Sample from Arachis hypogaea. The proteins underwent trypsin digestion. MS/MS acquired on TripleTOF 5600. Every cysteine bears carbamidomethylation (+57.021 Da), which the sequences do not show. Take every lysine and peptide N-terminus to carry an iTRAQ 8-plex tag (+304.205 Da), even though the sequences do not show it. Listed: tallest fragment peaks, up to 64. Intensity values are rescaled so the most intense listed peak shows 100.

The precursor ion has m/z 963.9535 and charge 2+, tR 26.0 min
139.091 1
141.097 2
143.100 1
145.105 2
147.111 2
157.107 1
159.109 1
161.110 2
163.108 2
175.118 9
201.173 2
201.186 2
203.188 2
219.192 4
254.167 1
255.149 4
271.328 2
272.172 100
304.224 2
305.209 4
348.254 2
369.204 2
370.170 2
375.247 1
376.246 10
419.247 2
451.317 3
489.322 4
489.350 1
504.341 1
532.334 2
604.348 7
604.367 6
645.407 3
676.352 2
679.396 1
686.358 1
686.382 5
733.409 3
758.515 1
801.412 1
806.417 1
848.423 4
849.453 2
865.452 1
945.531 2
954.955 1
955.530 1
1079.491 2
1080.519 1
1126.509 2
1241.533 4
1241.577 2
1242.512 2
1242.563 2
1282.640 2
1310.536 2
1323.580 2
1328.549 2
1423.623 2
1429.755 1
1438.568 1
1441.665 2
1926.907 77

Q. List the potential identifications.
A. ALDEDDYDSLVDPR - high

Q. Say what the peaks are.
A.
m/z 157.107: y1-H2O
m/z 175.118: y1
m/z 255.149: y2-NH3
m/z 272.172: y2
m/z 348.254: a1
m/z 370.170: y3-NH3
m/z 376.246: b1
m/z 604.367: b3
m/z 686.382: y6
m/z 733.409: b4
m/z 801.412: y7
m/z 848.423: b5
m/z 954.955: parent-H2O++
m/z 1079.491: y9
m/z 1126.509: b7
m/z 1241.533: b8
m/z 1323.580: y11
m/z 1441.665: b10

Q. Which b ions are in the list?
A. b1, b3, b4, b5, b7, b8 and b10.

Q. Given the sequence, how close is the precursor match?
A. Calculation gives m/z 963.9653, hence an error of -12.3 ppm.